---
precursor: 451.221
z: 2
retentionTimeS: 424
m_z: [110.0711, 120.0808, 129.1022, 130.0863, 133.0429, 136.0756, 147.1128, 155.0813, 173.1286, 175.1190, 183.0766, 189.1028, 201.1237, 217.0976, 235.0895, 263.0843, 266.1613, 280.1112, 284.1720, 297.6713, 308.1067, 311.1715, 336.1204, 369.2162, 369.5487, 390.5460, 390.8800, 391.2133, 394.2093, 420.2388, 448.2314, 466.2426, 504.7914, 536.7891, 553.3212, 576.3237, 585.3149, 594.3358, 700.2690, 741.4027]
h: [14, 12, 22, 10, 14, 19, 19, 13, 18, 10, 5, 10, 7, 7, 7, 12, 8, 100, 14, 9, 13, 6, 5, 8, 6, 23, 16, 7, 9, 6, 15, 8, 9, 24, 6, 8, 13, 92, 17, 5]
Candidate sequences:
- C[+57.0215]FPNVHK 99%
Elemental formula: C40H60N12O10S
Bonds covered: 4 of 6
Precursor neutral mass: 900.427 Da
Order not shown by the fragments: P3-V5
Identified fragments: {"y(1)": 147.1128, "y(2)": 284.1720, "y(5)": 594.3358, "y(5) 2+": 297.6713, "y(6)": 741.4027, "b(2)": 308.1067, "y(1)-H2O": 129.1022, "y(1)-NH3": 130.0863, "y(2)-H2O": 266.1613, "a(1)": 133.0429, "a(2)": 280.1112, "internal PNV": 311.1715, "internal PNVH": 448.2314, "Imm-H": 110.0711, "Imm-F": 120.0808}

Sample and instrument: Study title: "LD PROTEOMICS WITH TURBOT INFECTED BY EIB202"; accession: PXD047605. The sample derives from Scophthalmus maximus. Conditions of this sample: material: liver lipid droplets; time: 48 hours post-injection; treatment: PBS injection (control). Proteolysis: trypsin. Recorded with HCD fragmentation (instrument: Q Exactive HF).